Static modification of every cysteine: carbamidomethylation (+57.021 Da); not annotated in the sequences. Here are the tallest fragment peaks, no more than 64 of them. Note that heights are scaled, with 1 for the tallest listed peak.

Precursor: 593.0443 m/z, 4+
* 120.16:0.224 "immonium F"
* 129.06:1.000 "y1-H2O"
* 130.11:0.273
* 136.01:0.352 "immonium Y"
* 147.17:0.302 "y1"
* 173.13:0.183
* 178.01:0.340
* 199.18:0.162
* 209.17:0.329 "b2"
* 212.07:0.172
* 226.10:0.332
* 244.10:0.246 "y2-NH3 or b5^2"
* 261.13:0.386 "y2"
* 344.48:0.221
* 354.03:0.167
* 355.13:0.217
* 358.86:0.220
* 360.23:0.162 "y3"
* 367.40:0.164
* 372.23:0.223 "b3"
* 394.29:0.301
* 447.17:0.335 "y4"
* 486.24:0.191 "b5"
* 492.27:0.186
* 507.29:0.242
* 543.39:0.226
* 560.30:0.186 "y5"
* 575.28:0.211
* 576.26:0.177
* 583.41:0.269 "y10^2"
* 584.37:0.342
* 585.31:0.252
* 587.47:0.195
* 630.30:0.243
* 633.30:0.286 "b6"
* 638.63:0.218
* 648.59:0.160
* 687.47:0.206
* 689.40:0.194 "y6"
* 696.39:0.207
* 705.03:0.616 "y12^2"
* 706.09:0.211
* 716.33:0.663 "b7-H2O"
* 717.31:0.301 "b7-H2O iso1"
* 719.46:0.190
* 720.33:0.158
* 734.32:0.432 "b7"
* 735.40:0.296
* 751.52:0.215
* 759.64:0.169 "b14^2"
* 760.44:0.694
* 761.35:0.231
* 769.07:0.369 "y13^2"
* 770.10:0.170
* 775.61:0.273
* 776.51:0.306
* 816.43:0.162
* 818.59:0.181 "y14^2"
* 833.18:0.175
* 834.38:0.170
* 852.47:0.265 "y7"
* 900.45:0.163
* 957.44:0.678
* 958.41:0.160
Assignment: AHYGGFTVQNEANKYQ[Deamidated]ISVNK 95%
Mods: deamidation on Q16
Precursor error: +1.4 ppm
Explained intensity: 44%
Cleavages seen: 15 of 20
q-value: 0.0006
Protein's organism: Homo sapiens

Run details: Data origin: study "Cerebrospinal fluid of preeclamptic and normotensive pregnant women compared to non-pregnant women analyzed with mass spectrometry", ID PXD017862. The material is from Homo sapiens. The study asks whether pregnancy-related proteins in cerebrospinal fluid are associated with preeclampsia. CSF collected at spinal anesthesia from preeclamptic women, normotensive pregnant women and non-pregnant women was compared by label-free proteomics. Conditions of this sample: material: cerebrospinal fluid; clinical group: non-pregnant. Digestion protease: trypsin. Recorded with HCD fragmentation (instrument: Orbitrap Fusion Lumos). MS2 resolution: low (0.5 m/z tolerance).